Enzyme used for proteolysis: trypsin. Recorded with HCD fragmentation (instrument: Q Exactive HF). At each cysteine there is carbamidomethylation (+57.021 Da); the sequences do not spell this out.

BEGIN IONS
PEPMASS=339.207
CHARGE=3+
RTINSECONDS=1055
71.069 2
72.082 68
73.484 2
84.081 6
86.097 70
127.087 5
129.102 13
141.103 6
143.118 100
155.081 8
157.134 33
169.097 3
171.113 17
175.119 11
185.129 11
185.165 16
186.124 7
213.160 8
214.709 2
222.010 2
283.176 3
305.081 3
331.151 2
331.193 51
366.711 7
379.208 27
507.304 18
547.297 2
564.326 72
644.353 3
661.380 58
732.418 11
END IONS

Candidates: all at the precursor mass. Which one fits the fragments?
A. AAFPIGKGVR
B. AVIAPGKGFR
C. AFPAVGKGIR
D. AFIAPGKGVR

Answer: B

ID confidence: 99%
Assigned peaks: 72.08 imm(V); 84.08 imm(K-17); 86.10 imm(L/I); 127.09 internal-PG-28; 141.10 internal-AP-28; 143.12 a(2); 155.08 internal-PG; 157.13 internal-IA-28; 169.10 internal-AP; 171.11 b(2); 175.12 y(1); 185.13 internal-IA; 185.17 internal-VI-28; 186.12 internal-GK; 213.16 internal-VI; 283.18 internal-PGK; 331.19 y(6)(2+); 366.71 y(7)(2+); 379.21 y(3); 507.30 y(4); 547.30 y(5)-17; 564.33 y(5); 644.35 y(6)-17; 661.38 y(6); 732.42 y(7)